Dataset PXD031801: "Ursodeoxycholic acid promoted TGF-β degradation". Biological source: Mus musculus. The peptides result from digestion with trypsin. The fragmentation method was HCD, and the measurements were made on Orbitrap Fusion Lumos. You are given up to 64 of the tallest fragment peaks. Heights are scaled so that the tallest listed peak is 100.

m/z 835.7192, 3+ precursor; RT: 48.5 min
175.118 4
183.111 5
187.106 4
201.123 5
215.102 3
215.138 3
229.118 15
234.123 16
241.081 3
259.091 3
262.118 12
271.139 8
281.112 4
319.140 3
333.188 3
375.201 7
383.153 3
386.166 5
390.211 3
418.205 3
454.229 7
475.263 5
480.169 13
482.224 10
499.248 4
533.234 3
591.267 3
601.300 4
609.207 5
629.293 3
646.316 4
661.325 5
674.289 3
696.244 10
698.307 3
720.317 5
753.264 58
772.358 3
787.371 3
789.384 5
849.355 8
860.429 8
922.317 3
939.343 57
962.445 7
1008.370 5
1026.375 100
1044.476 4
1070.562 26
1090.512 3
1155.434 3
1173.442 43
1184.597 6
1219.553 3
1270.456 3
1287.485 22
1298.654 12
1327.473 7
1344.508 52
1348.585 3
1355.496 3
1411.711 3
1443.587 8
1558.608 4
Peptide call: (fo)-KM(ox)QQNIQELEEQLEEEESAR
P(correct): 0.20
Runners-up: K(fo)M(ox)QQNIQELEEQLEEEESAR, probability 0.15
These differ only in where the modification sits.
Annotation under the best match:
175.118,y(1)
333.188,y(3)
591.267,y(5)
674.289,b(5)
720.317,y(6)
772.358,b(12)(2+)
787.371,b(6)
849.355,y(7)
962.445,y(8)
1044.476,b(8)
1090.512,y(9)
1219.553,y(10)
1348.585,y(11)